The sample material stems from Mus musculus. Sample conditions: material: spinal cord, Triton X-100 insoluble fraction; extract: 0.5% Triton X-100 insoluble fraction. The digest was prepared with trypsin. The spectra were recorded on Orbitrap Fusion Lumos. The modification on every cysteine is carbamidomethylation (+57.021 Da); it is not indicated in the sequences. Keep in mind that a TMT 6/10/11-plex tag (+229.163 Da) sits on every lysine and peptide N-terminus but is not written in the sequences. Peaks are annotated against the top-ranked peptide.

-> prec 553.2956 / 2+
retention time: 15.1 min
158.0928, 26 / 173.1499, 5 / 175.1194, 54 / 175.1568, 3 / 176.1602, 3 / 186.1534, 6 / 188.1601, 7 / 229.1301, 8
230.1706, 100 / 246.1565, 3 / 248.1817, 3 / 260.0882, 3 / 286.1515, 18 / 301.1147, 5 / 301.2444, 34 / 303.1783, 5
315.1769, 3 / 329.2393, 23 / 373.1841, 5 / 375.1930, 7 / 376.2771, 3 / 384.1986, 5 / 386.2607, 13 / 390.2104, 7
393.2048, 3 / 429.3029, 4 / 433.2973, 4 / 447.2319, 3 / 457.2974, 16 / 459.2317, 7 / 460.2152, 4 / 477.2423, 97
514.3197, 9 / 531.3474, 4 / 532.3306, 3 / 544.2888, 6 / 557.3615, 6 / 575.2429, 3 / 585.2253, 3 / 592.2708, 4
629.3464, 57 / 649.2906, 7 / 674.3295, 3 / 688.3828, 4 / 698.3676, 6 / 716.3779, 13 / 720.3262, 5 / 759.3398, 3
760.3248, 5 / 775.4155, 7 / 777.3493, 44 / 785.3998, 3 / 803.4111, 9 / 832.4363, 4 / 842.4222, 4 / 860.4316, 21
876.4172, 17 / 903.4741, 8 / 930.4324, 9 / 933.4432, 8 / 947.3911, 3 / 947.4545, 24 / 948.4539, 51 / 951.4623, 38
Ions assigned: {"175.1194": "y1 +R", "246.1565": "y2 +A", "303.1783": "y3 +G", "390.2104": "y4 +S", "477.2423": "y5 +S", "592.2708": "y6 +D", "649.2906": "y7 +G", "720.3262": "y8 +A", "777.3493": "y9 +G", "329.2393": "b1 +V", "386.2607": "b2 +G", "457.2974": "b3 +A", "514.3197": "b4 +G", "629.3464": "b5 +D", "716.3779": "b6 +S", "803.4111": "b7 +S", "860.4316": "b8 +G", "158.0928": "y1-NH3", "229.1301": "y2-NH3", "286.1515": "y3-NH3", "373.1841": "y4-NH3", "459.2317": "y5-H2O", "460.2152": "y5-NH3", "575.2429": "y6-NH3", "759.3398": "y9-H2O", "760.3248": "y9-NH3", "698.3676": "b6-H2O", "785.3998": "b7-H2O", "842.4222": "b8-H2O", "301.2444": "a1", "429.3029": "a3", "688.3828": "a6", "775.4155": "a7", "832.4363": "a8", "544.2888": "parent-H2O++", "260.0882": "int GDS", "301.1147": "int GAGD", "230.1706": "intact tag"}
Rank 1: VGAGDSSGAR, 99%
Chemical formula: C41[13C]4H77N14[15N]O17
Monoisotopic mass: 1104.5726 Da